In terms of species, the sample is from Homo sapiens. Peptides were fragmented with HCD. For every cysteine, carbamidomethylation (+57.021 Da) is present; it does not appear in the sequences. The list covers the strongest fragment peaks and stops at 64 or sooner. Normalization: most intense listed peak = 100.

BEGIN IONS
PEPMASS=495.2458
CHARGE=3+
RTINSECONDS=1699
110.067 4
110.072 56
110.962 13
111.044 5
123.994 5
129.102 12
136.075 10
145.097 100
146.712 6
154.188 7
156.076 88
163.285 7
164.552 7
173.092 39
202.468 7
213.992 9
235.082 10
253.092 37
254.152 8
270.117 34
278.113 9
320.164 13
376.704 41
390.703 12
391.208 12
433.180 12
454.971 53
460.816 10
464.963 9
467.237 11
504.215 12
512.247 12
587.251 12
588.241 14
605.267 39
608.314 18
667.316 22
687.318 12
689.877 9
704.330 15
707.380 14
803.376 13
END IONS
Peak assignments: 156.076 = y(1), 270.117 = y(2), 433.180 = y(3), 504.215 = y(4), 605.267 = y(5), 704.330 = y(6), 173.092 = b(2), 667.316 = b(6), 390.703 = b(7)^2, 253.092 = y(2)-NH3, 587.251 = y(5)-H2O, 588.241 = y(5)-NH3, 687.318 = y(6)-NH3, 512.247 = b(5)-H2O, 145.097 = a(2), 278.113 = int. YN, 110.072 = immonium H, 136.075 = immonium Y
Plausible peptides: {"TANKDHLVTAYNH": "99%"}
PTMs: none | Theoretical neutral mass: 1482.7215 Da